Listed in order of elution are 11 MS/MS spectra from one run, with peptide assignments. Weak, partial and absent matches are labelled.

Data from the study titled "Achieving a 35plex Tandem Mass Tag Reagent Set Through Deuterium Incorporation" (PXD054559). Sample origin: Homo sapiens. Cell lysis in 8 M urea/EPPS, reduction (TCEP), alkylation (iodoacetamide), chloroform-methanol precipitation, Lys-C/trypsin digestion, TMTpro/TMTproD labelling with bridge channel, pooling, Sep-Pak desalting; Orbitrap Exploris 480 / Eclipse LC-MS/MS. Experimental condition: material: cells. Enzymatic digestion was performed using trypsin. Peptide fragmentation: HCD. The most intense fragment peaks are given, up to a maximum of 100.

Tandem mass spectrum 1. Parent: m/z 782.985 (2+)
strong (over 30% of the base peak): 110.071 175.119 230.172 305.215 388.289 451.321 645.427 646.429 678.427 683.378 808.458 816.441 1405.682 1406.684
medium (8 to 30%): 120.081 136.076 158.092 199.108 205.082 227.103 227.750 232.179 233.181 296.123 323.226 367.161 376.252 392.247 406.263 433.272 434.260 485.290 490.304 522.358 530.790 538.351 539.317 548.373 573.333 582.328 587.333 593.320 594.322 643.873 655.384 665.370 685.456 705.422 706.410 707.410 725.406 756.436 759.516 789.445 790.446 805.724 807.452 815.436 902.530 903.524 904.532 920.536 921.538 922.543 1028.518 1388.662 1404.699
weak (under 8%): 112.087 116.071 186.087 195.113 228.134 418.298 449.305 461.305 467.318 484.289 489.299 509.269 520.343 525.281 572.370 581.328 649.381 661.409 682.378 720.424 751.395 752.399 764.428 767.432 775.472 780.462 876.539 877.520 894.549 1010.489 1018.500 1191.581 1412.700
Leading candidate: (+304.21)-SSNLTLPPK(+304.21)
Estimated probability: 90%
Mods: a TMTpro tag on the N-terminus and a TMTpro tag on K9
Theoretical neutral mass: 1563.9481 Da
Taxon: Homo sapiens
Explained peaks:
  305.215 cleaved tag
  392.247 b1
  451.321 y1
  548.373 y2
  593.320 b3
  645.427 y3
  706.410 b4
  789.445 b5-H2O
  807.452 b5
  902.530 b6-H2O
  903.524 b6-NH3
  904.532 b6-NH3 isotope
  920.536 b6

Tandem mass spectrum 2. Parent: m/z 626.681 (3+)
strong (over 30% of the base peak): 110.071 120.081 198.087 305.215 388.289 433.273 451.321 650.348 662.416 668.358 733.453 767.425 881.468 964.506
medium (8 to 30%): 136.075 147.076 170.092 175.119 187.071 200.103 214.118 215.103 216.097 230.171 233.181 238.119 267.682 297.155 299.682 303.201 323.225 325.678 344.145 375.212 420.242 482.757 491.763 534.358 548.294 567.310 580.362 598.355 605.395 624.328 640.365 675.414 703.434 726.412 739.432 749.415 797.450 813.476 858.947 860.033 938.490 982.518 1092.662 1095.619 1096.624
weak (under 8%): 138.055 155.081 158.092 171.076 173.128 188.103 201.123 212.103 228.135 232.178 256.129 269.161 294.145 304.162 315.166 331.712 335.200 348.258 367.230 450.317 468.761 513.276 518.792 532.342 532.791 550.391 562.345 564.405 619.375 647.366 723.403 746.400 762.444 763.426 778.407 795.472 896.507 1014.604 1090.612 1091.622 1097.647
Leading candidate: (+304.21)-DFTVNTVAGAM(+15.99)K(+304.21)
Estimated probability: 99%
Mods: a TMTpro tag on the N-terminus, oxidation on M11 and a TMTpro tag on K12
Theoretical neutral mass: 1877.0214 Da
Taxon: Homo sapiens
Explained peaks:
  120.081 imm(F)
  173.128 int TV-CO
  188.103 int NT-CO
  198.087 int NT-H2O
  200.103 int AGA
  201.123 int TV
  214.118 int VN
  216.097 int NT
  228.135 int VAG
  267.682 y2-CH4SO^2+
  297.155 int TVN-H2O
  299.682 y2^2+
  303.201 y3-CH4SO^2+
  305.215 cleaved tag
  315.166 int TVN
  335.200 y3^2+
  420.242 b1
  451.321 y1
  534.358 y2-CH4SO
  567.310 b2
  598.355 y2
  605.395 y3-CH4SO
  640.365 a3
  647.366 y10-H2O^2+
  650.348 b3-H2O
  662.416 y4-CH4SO
  668.358 b3
  726.412 y4
  733.453 y5-CH4SO
  739.432 a4
  749.415 b4-H2O
  767.425 b4
  797.450 y5
  881.468 b5
  964.506 b6-H2O
  982.518 b6

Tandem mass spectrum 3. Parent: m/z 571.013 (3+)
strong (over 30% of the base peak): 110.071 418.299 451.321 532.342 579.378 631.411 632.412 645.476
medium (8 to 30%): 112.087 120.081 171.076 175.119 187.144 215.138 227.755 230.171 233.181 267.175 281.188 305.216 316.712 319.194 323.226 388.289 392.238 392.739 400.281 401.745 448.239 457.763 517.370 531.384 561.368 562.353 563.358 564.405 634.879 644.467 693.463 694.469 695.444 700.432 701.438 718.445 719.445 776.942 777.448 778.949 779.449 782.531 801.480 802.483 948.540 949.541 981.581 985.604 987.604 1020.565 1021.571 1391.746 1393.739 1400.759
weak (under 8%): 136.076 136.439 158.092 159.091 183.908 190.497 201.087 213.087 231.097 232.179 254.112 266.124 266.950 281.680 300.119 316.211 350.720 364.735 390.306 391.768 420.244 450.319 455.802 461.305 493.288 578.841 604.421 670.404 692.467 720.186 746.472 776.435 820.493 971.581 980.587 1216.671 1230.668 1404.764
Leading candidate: (+304.21)-LNVSTEALQK(+304.21)
Estimated probability: 98%
Mods: a TMTpro tag on the N-terminus and a TMTpro tag on K10
Theoretical neutral mass: 1710.0173 Da
Taxon: Homo sapiens
Explained peaks:
  281.680 y2-NH3^2+
  305.216 cleaved tag
  390.306 a1
  418.299 b1
  451.321 y1
  532.342 b2
  561.368 y2-H2O
  562.353 y2-NH3
  579.378 y2
  631.411 b3
  692.467 y3
  700.432 b4-H2O
  718.445 b4
  746.472 y4-NH3
  801.480 b5-H2O
  948.540 b6

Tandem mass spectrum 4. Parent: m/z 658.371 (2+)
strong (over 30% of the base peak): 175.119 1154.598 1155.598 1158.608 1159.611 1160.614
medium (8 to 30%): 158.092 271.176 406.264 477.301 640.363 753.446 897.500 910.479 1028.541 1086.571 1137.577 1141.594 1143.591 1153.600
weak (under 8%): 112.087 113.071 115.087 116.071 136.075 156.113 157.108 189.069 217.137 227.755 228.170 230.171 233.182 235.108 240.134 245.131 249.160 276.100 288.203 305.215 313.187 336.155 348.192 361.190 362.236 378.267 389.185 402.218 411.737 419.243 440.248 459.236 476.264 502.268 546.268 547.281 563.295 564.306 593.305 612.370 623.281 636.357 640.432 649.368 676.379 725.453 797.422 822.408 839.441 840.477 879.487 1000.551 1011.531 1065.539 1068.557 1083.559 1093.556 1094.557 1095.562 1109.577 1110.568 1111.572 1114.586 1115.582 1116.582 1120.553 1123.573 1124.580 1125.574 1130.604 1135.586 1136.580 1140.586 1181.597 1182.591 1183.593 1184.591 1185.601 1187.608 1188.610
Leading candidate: unassigned

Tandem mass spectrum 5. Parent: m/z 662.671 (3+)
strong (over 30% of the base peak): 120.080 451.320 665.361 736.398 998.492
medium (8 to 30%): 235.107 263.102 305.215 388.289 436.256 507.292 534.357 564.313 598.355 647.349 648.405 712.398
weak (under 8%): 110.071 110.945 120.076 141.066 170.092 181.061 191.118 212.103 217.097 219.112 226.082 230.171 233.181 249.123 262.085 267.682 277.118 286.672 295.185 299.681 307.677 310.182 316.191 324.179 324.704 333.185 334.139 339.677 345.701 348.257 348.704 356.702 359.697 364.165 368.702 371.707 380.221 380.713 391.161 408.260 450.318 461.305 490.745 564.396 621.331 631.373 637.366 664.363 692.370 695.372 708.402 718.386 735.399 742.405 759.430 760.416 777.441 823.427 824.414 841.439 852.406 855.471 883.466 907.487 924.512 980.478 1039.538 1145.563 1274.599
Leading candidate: (+304.21)-MAGTAFDFENM(+15.99)K(+304.21)
Estimated probability: 99%
Mods: a TMTpro tag on the N-terminus, oxidation on M11 and a TMTpro tag on K12
Theoretical neutral mass: 1984.9884 Da
Taxon: Homo sapiens
Explained peaks:
  120.080 imm(F)
  191.118 int AF-CO
  219.112 int AF
  235.107 int FD-CO
  249.123 int FE-CO
  262.085 int NM(+15.99)
  263.102 int FD
  267.682 y2-CH4SO^2+
  277.118 int FE
  299.681 y2^2+
  305.215 cleaved tag
  324.704 y3-CH4SO^2+
  334.139 int AFD
  356.702 y3^2+
  391.161 int FEN
  408.260 a1
  436.256 b1
  451.320 y1
  507.292 b2
  534.357 y2-CH4SO
  564.313 b3
  598.355 y2
  637.366 a4
  647.349 b4-H2O
  665.361 b4
  695.372 y3-NH3
  708.402 a5
  712.398 y3
  718.386 b5-H2O
  736.398 b5
  777.441 y4-CH4SO
  823.427 y4-H2O
  824.414 y4-NH3
  841.439 y4
  855.471 a6
  883.466 b6
  924.512 y5-CH4SO
  980.478 b7-H2O
  998.492 b7
  1039.538 y6-CH4SO
  1145.563 b8
  1274.599 b9

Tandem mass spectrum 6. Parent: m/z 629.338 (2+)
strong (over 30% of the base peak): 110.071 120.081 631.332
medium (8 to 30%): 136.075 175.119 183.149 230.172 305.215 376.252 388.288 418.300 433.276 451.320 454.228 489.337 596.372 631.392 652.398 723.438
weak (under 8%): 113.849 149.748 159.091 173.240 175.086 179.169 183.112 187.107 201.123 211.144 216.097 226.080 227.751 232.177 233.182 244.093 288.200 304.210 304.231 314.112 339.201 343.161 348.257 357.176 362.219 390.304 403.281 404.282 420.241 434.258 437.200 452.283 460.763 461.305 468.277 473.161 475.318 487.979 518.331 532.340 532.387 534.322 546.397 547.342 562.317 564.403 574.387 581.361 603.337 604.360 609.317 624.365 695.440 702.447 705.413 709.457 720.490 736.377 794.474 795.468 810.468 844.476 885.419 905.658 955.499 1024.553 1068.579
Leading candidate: no confident match

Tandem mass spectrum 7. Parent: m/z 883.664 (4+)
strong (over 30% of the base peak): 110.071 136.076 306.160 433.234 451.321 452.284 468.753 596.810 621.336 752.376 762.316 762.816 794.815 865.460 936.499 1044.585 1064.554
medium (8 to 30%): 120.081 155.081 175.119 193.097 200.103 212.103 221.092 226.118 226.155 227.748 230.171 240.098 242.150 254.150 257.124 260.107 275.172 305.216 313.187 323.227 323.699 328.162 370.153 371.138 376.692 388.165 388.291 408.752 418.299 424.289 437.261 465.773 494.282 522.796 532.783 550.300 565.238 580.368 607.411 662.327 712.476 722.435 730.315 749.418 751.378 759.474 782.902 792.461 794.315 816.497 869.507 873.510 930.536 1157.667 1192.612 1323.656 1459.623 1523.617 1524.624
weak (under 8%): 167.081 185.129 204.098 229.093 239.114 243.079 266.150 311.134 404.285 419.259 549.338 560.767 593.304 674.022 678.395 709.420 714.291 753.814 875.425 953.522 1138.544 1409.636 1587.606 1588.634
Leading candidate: (+304.21)-FPPLGGGGGIGYEANPGVPPATM(+15.99)SGSMM(+15.99)GSDMR
Estimated probability: 40%
Also possible: (+304.21)-FPPLGGGGGIGYEANPGVPPATM(+15.99)SGSM(+15.99)MGSDMR [30%]; (+304.21)-FPPLGGGGGIGYEANPGVPPATMSGSM(+15.99)M(+15.99)GSDMR [15%]
The fragments leave the site open.
Taxon: Homo sapiens
Explained peaks for the first candidate:
  120.081 imm(F)
  136.076 imm(Y)
  175.119 y1
  305.216 cleaved tag
  306.160 y2
  424.289 a1
  452.284 b1
  549.338 b2
  565.238 y5
  759.474 b4
  762.316 y15-CH4SO^2+
  762.816 y15-CH4SO^2+ isotope
  794.315 y15^2+
  794.815 y15^2+ isotope
  816.497 b5
  873.510 b6
  930.536 b7
  1044.585 b9
  1157.667 b10
  1587.606 y15

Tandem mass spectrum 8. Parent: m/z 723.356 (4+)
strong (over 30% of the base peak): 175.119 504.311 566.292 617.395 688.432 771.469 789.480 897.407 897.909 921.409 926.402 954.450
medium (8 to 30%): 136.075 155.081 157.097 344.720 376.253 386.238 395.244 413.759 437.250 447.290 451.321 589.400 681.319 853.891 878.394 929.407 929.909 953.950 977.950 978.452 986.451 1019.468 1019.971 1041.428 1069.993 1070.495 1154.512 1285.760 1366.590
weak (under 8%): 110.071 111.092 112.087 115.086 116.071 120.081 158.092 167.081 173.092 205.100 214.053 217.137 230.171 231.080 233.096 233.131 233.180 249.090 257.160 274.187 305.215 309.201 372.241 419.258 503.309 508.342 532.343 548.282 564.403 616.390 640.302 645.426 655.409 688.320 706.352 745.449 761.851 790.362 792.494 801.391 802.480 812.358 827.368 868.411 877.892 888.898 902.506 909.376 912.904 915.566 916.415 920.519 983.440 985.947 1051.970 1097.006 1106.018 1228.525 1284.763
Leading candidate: (+304.21)-AAGLATMISTM(+15.99)RPDIDNMDEYVR
Estimated probability: 70%
Also possible: (+304.21)-AAGLATM(+15.99)ISTMRPDIDNMDEYVR [30%]
The fragments leave the site open.
Taxon: Homo sapiens
Explained peaks for the first candidate:
  112.087 imm(R-NH3)
  136.075 imm(Y)
  155.081 int AT-H2O
  158.092 y1-NH3
  173.092 int AT
  175.119 y1
  205.100 int TM-CO
  231.080 int TM(+15.99)-H2O
  233.096 int TM
  249.090 int TM(+15.99)
  257.160 y2-NH3
  274.187 y2
  305.215 cleaved tag
  376.253 b1
  437.250 y3
  447.290 b2
  504.311 b3
  548.282 y4-H2O
  566.292 y4
  589.400 a4
  617.395 b4
  681.319 y5
  688.432 b5
  761.851 y12^2+
  771.469 b6-H2O
  789.480 b6
  812.358 y6
  897.407 y15-CH4SO^2+
  897.909 y15-CH4SO^2+ isotope
  902.506 b7-H2O
  909.376 y7-NH3
  920.519 b7
  926.402 y7
  929.407 y15^2+
  929.909 y15^2+ isotope
  953.950 y16-CH4SO^2+
  954.450 y16-CH4SO^2+ isotope
  985.947 y16^2+
  986.451 y16^2+ isotope
  1041.428 y8
  1154.512 y9
  1366.590 y11
Likely co-fragmented peptide: (+304.21)-NIIFFGK(+304.21), 2+, precursor 723.95. Ions: y1 451.321, y2 508.342, b2 532.343, b3 645.426, y3 655.409, b4 792.494, y4 802.480, y5 915.566

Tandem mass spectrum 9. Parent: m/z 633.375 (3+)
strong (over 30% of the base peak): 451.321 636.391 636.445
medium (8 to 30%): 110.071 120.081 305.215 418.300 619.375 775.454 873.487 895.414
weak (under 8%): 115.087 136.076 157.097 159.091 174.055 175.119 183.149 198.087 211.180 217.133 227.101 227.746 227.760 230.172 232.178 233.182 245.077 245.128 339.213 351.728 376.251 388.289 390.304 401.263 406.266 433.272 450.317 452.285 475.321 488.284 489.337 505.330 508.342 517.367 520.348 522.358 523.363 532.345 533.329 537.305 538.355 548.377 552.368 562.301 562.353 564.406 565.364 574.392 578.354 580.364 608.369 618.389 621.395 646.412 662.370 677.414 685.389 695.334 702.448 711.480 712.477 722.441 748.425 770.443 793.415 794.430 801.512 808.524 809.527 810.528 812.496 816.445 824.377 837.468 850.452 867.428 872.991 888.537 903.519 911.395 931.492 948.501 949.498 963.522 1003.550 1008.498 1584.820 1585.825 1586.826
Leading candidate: not identified

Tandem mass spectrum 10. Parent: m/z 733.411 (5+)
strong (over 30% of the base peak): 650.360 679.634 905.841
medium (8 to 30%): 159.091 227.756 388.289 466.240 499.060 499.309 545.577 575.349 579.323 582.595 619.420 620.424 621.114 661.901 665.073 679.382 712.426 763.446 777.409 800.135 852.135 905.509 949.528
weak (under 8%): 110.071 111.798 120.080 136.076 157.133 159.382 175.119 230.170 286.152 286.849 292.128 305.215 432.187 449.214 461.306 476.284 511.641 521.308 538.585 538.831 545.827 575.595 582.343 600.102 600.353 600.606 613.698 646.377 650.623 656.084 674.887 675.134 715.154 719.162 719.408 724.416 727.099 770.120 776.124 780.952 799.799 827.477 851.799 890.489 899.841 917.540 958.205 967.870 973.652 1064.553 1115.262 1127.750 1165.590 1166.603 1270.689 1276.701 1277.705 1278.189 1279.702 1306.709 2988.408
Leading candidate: (+304.21)-NGVSDIK(+304.21)THK(+304.21)WFATTDWIAIYQR
Estimated probability: 99%
Mods: a TMTpro tag on the N-terminus, a TMTpro tag on K7 and a TMTpro tag on K10
Theoretical neutral mass: 3662.0191 Da
Taxon: Homo sapiens
Explained peaks:
  110.071 imm(H)
  120.080 imm(F)
  136.076 imm(Y)
  159.091 imm(W)
  175.119 y1
  286.152 y2-NH3
  292.128 int YQ
  305.215 cleaved tag
  449.214 y3-NH3
  466.240 y3
  476.284 b2
  575.349 b3
  579.323 y4
  650.360 y5
  661.901 b7^2+
  665.073 b10^3+
  712.426 b8^2+
  727.099 b11^3+
  763.446 y6
  776.124 b12^3+
  777.409 b5
  780.952 b9^2+
  799.799 b13^3+
  800.135 b13^3+ isotope
  890.489 b6
  905.509 b16^3+
  905.841 b16^3+ isotope
  949.528 y7
  1064.553 y8
  1165.590 y9
  1166.603 y9 isotope

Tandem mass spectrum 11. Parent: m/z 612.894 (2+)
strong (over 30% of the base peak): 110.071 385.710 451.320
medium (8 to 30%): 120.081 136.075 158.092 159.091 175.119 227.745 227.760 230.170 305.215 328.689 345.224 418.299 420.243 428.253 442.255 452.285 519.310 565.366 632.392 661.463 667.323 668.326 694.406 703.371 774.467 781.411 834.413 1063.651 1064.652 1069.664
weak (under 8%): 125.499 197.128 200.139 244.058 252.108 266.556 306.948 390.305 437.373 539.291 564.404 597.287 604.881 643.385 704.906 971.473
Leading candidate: unassigned